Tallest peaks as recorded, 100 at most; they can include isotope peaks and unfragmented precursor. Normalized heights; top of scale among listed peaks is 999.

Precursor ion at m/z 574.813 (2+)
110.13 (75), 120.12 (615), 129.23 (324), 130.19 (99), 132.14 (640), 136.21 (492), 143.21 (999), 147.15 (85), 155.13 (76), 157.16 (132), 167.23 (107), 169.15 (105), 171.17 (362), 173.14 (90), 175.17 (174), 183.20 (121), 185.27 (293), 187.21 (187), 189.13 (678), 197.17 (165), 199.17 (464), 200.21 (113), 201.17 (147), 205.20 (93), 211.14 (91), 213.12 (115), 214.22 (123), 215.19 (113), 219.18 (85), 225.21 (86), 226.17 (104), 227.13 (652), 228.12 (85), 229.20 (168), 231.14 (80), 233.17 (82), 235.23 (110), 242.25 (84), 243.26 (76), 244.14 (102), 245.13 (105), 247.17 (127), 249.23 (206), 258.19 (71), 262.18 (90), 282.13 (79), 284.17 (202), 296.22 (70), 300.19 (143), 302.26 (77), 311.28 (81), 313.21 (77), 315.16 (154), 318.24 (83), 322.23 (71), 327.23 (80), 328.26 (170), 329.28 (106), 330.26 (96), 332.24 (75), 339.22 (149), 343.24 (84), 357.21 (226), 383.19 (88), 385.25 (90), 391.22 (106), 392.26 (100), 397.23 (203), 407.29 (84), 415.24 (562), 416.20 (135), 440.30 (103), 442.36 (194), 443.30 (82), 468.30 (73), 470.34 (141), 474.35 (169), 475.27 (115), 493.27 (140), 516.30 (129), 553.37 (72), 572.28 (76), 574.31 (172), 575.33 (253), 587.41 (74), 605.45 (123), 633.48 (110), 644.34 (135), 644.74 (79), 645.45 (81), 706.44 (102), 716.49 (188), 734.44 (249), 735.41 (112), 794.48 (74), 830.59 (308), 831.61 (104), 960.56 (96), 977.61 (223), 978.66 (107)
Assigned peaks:
| m/z | ion |
|---|---|
| 132.14 | y1 |
| 136.21 | Y immonium |
| 171.17 | y2-H2O |
| 189.13 | y2 |
| 214.22 | a2 |
| 225.21 | b2-NH3 |
| 242.25 | b2 |
| 300.19 | y3-H2O |
| 318.24 | y3 |
| 339.22 | b3-H2O |
| 357.21 | b3 |
| 397.23 | y4-H2O |
| 415.24 | y4 |
| 416.20 | y4 13C |
| 442.36 | a4 |
| 470.34 | b4 |
| 516.30 | y5 |
| 734.44 | b6 |
| 735.41 | b6 13C |
| 960.56 | b8 |
Sequence: KIDIYTPEGL
Confidence: 99%
Formula: C53H85N11O17; Cleavages seen: 8 of 9; Protein: Hexamerin 70c (Hex70c, A0A8U1C2Y4); Measured neutral mass: 1147.611 Da; Termini: one end was not made by the enzyme

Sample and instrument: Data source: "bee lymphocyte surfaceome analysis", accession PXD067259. The biological source of the sample is Apis mellifera. The sample: material: hemocytes; extract: cell-surface tryptic shaving peptides. Digestion of the proteins employed trypsin. The mass spectrometer used was Orbitrap Exploris 240, with HCD as the fragmentation method. Fragment tolerance: 0.5 m/z.